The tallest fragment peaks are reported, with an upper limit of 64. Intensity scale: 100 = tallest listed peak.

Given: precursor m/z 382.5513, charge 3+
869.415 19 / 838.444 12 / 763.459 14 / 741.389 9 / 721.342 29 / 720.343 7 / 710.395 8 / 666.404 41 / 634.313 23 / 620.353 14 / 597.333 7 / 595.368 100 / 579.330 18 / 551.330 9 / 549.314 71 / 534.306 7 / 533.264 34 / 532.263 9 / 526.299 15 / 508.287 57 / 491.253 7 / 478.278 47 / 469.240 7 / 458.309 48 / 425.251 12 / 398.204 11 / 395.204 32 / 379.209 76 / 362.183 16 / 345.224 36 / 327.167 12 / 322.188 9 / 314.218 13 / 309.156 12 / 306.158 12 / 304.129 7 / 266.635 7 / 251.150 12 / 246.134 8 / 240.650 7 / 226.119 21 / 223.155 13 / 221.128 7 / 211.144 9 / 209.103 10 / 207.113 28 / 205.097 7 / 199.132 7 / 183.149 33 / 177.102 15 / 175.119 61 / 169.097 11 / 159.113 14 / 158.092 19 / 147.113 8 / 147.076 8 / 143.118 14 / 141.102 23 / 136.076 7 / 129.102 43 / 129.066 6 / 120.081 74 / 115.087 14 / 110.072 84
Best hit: KAPQTAAVGFR
Certainty: 99%
Mods: none
Calculated mass: 1144.6353 Da
Bond coverage: 7 of 10
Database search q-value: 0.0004
Precursor neutral mass: 1144.632 Da
What each peak is: [(379.209, "y3"), (120.081, "Imm-F"), (549.314, "y5"), (175.119, "y1"), (508.287, "b5-H2O"), (478.278, "y4"), (158.092, "y1-NH3"), (579.330, "b6-H2O"), (362.183, "y3-NH3"), (526.299, "b5"), (620.353, "y6"), (425.251, "b4"), (309.156, "internal-PQT-H2O"), (327.167, "internal-PQT"), (398.204, "internal-APQT"), (322.188, "y2"), (597.333, "b6"), (469.240, "internal-PQTAA")]

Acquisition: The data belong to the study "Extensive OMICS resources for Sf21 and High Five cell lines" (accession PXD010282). The study covers Spodoptera frugiperda and Trichoplusia ni. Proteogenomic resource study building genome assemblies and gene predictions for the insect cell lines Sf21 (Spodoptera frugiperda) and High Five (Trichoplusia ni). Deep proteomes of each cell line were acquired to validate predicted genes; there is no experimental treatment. Sample details: strain: Sf21; material: cells; extract: tryptic peptides, high pH reversed-phase prefractionated; method: MaxQuant Andromeda peak list, HCD FTMS. The digesting enzyme was trypsin. Note that fragments of known charge are reported as if singly charged.